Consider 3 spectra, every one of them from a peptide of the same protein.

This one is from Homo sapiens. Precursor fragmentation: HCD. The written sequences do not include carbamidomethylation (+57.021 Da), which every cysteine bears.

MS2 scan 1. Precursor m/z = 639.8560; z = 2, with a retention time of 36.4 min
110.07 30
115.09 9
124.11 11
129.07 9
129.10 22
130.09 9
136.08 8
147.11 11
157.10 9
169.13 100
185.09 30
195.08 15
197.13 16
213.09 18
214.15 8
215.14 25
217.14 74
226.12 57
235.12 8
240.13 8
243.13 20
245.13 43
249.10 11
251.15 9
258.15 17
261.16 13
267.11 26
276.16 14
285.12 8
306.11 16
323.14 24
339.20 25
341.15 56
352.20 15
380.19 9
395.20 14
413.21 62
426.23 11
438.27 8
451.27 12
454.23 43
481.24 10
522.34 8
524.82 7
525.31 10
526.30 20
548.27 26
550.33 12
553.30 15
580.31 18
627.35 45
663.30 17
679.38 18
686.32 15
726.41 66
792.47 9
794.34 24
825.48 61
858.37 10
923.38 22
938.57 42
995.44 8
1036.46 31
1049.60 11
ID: DPQLVVTLHEK
Conf.: 0.99
Labelled peaks: 147.11 y1 | 276.16 y2 | 413.21 y3 | 526.30 y4 | 627.35 y5 | 726.41 y6 | 825.48 y7 | 938.57 y8 | 213.09 b2 | 341.15 b3 | 454.23 b4 | 553.30 b5 | 129.10 y1-H2O | 130.09 y1-NH3 | 258.15 y2-H2O | 395.20 y3-H2O | 1049.60 y9-NH3 | 524.82 y9-H2O^2+ | 525.31 y9-NH3^2+ | 195.08 b2-H2O | 323.14 b3-H2O | 185.09 a2 | 426.23 a4 | 197.13 TL-H2O internal | 215.14 TL internal | 226.12 PQ internal | 249.10 HE-H2O internal | 251.15 LH internal | 267.11 HE internal | 339.20 PQL internal | 352.20 TLH internal | 380.19 LHE internal | 438.27 PQLV internal | 451.27 VTLH internal | 481.24 TLHE internal | 110.07 imm H

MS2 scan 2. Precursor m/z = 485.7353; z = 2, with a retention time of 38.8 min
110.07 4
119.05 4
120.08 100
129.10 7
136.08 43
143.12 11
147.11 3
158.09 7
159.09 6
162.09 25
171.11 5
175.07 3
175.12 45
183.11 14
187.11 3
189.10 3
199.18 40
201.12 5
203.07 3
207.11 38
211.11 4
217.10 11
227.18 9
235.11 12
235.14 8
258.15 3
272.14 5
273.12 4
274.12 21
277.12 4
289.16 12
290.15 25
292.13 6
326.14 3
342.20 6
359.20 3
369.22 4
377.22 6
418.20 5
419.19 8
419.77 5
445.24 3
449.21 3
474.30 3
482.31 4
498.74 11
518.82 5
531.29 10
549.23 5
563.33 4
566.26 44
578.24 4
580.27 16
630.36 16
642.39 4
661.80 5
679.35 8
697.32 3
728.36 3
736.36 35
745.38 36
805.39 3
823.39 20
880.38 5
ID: FSGIFEDR
Conf.: 0.99
Labelled peaks: 175.12 y1 | 290.15 y2 | 419.19 y3 | 566.26 y4 | 679.35 y5 | 736.36 y6 | 823.39 y7 | 235.11 b2 | 292.13 b3 | 158.09 y1-NH3 | 272.14 y2-H2O | 273.12 y2-NH3 | 549.23 y4-NH3 | 805.39 y7-H2O | 217.10 b2-H2O | 274.12 b3-H2O | 207.11 a2 | 143.12 GI-CO internal | 171.11 GI internal | 258.15 SGI internal | 277.12 FE internal | 120.08 imm F

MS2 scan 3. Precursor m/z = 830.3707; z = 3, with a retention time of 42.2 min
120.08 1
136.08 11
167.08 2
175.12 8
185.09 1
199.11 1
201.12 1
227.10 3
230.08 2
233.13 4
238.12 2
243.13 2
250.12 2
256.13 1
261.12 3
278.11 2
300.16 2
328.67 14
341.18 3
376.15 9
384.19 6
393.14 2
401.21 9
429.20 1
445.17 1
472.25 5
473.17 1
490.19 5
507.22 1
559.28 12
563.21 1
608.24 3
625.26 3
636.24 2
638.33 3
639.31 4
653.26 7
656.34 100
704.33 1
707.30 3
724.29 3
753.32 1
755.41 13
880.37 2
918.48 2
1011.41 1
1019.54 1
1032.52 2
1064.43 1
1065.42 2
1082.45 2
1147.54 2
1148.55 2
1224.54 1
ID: ADIESSNYMAPYDNYVPSAPER
Conf.: 0.99
Labelled peaks: 175.12 y1 | 401.21 y3 | 472.25 y4 | 559.28 y5 | 656.34 y6 | 328.67 y6^2+ | 755.41 y7 | 1032.52 y9 | 1147.54 y10 | 704.33 y12^2+ | 300.16 b3 | 429.20 b4 | 880.37 b8 | 1011.41 b9 | 1082.45 b10 | 384.19 y3-NH3 | 639.31 y6-NH3 | 1064.43 b10-H2O | 1065.42 b10-NH3 | 167.08 PS-H2O internal | 185.09 PS internal | 199.11 PE-CO internal | 227.10 PE internal | 230.08 DN internal | 233.13 PY-CO internal | 238.12 PSA-H2O internal | 243.13 IE internal | 250.12 NY-CO internal | 256.13 PSA internal | 261.12 PY internal | 278.11 NY internal | 376.15 PYD internal | 393.14 YDN internal | 490.19 PYDN internal | 653.26 PYDNY internal | 136.08 imm Y

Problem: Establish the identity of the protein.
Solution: Platelet-derived growth factor receptor beta (PDGFRB, P09619).

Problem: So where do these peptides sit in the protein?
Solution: DPQLVVTLHEK (153-163), FSGIFEDR (179-186), ADIESSNYMAPYDNYVPSAPER (764-785).

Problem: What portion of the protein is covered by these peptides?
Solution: 41 of 1106 residues, which is 4%.